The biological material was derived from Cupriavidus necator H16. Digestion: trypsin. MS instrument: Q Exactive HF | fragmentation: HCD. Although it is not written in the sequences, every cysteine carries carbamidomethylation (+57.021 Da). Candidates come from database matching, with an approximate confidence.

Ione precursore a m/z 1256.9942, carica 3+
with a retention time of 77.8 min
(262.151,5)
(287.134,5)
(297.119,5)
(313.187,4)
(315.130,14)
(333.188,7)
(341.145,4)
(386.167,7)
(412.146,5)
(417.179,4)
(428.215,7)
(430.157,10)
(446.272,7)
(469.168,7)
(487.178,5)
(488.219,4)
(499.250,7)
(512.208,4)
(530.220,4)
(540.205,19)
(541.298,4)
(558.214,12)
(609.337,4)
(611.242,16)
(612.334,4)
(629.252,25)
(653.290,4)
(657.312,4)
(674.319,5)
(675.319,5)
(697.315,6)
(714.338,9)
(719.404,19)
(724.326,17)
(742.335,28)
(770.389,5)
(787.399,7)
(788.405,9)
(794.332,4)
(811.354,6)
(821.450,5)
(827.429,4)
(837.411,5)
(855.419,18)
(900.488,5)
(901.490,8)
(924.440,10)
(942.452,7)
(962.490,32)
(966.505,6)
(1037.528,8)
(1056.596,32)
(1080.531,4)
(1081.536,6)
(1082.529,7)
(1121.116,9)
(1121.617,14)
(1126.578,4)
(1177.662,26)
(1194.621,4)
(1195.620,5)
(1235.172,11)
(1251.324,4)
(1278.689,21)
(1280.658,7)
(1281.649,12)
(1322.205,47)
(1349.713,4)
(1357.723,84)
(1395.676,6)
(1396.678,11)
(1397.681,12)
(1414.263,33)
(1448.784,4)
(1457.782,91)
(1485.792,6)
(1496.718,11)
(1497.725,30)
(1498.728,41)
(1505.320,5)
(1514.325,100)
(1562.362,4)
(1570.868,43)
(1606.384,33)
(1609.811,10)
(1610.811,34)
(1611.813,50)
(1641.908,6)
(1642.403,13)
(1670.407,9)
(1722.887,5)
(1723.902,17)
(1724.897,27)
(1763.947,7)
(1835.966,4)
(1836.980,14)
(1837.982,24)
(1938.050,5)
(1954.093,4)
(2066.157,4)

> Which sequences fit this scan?
* GN(+0.98)AADGAAILSIASSDIEPFLIRPLVVDQDTLATSAR (90%)

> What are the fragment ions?
a4 287.134
b4-H2O 297.119
int GAAI 313.187
b4 315.130
y3 333.188
b5-H2O 412.146
b5 430.157
b6-H2O 469.168
b6 487.178
a7 530.220
b7-H2O 540.205
b7 558.214
b8-H2O 611.242
b8 629.252
a9 714.338
y7 719.404
b9-H2O 724.326
b9 742.335
y15^2 821.450
a10 827.429
b10-H2O 837.411
b10 855.419
b11-H2O 924.440
b11 942.452
y9 962.490
b12-H2O 1037.528
y19^2 1056.596
y20^2 1121.116
y20^2+i 1121.617
b13 1126.578
y21^2 1177.662
y22^2 1235.172
p-NH3^3 1251.324
y23^2 1278.689
y24^2 1322.205
y25^2 1357.723
y26^2 1414.263
y27-H2O^2 1448.784
y27^2 1457.782
y14 1485.792
y28-H2O^2 1505.320
y28^2 1514.325
y29-NH3^2 1562.362
y29^2 1570.868
y30^2 1606.384
y32^2 1670.407